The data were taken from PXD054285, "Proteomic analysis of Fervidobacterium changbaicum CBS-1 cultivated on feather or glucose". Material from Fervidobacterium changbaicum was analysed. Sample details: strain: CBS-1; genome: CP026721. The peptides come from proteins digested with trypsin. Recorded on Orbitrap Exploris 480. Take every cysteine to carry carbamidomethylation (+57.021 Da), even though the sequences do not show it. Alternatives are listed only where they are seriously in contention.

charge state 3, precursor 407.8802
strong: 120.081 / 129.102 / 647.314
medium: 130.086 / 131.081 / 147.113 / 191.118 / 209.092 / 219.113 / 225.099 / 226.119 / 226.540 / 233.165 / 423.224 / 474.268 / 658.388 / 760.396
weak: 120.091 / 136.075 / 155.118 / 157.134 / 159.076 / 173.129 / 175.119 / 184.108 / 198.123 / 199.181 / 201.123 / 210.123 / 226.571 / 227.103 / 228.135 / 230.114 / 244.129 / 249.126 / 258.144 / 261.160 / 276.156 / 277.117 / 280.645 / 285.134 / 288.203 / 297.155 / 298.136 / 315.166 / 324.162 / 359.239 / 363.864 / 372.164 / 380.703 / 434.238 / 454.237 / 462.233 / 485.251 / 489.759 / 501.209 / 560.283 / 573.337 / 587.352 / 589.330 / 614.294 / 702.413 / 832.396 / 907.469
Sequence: DKAFISHFEK 99%
PTMs: none; Calculated mass: 1220.6190 Da; Precursor mass error: -0.2 ppm; Bond coverage: 8 of 9; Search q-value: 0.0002; Taxon: Fervidobacterium changbaicum
Explained peaks:
y1-H2O	129.10
imm F	120.08
y5	647.31
internal AF-CO	191.12
y1	147.11
y6	760.40
y1-NH3	130.09
y3	423.22
internal FI-CO	233.17
internal AF	219.11
internal SH	225.10
b2-H2O	226.12
y4	560.28
b4	462.23
y5++	324.16
y7++	454.24
y8++	489.76
internal SHF	372.16
b2	244.13
internal IS-CO	173.13
y2-H2O	258.14
b3	315.17
b2-NH3	227.10
y4++	280.65
internal FISH	485.25
b3-NH3	298.14
internal FI	261.16
b3-H2O	297.16
internal HF	285.13
y2	276.16
internal SHFE	501.21
y6++	380.70
y7	907.47
internal FE	277.12
internal FE-CO	249.13
a4	434.24
internal IS	201.12